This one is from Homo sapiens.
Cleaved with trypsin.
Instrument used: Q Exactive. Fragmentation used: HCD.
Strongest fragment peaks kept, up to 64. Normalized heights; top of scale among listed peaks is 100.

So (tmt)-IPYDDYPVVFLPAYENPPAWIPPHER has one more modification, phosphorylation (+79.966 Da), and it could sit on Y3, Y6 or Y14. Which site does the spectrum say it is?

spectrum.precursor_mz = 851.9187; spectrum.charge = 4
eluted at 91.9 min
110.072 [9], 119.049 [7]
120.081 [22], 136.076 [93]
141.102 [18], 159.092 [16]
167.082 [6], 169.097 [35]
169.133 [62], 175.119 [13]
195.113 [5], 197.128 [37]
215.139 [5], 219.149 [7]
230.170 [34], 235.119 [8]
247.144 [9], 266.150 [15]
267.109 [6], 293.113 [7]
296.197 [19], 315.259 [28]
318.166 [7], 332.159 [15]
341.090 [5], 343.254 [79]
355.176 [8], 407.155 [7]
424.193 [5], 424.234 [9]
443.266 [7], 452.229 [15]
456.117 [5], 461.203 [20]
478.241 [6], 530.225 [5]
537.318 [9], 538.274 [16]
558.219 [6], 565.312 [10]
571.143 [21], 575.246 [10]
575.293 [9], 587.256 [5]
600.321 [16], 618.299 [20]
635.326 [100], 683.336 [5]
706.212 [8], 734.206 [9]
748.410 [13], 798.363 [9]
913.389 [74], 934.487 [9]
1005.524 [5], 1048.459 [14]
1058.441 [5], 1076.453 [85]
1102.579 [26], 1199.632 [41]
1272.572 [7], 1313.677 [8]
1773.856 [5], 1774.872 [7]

Site: Y3. Peptide: (tmt)-IPY(ph)DDYPVVFLPAYENPPAWIPPHER. Modification at Y3 explains b3 at 683.336, b4 at 798.363 and b5 at 913.389; modification at Y6 does not. Checked against b4 at 798.363, b5 at 913.389 and b6 at 1076.453: Y3 fits, no fit for Y14.

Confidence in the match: 99%
Identified fragments: 175.119 [y1]; 538.274 [y4]; 635.326 [y5]; 318.166 [y5²⁺]; 748.410 [y6]; 934.487 [y7]; 1005.524 [y8]; 1102.579 [y9]; 1199.632 [y10]; 600.321 [y10²⁺]; 1313.677 [y11]; 1773.856 [y15]; 343.254 [b1]; 683.336 [b3]; 798.363 [b4]; 913.389 [b5]; 1076.453 [b6]; 1272.572 [b8]; 424.193 [y3-NH3]; 618.299 [y5-NH3]; 1058.441 [b6-H2O]; 315.259 [a1]; 1048.459 [a6]; 141.102 [PA-CO internal]; 169.097 [PA internal]; 169.133 [PV-CO internal]; 195.113 [PP internal]; 197.128 [PV internal]; 219.149 [VF-CO internal]; 235.119 [PH internal]; 247.144 [VF internal]; 266.150 [PPA internal]; 267.109 [HE internal]; 293.113 [YE internal]; 296.197 [PVV internal]; 332.159 [PAY internal]; 341.090 [PY(ph) internal]; 355.176 [PAW internal]; 407.155 [YEN internal]; 443.266 [PVVF internal]; 452.229 [PPAW internal]; 456.117 [PY(ph)D internal]; 461.203 [PAYE internal]; 565.312 [PPAWI internal]; 571.143 [PY(ph)DD internal]; 575.246 [PAYEN internal]; 734.206 [PY(ph)DDY internal]; 110.072 [imm(H)]; 120.081 [imm(F)]; 136.076 [imm(Y)]; 159.092 [imm(W)]; 230.170 [cleaved tag]; 1774.872 [y15 13C]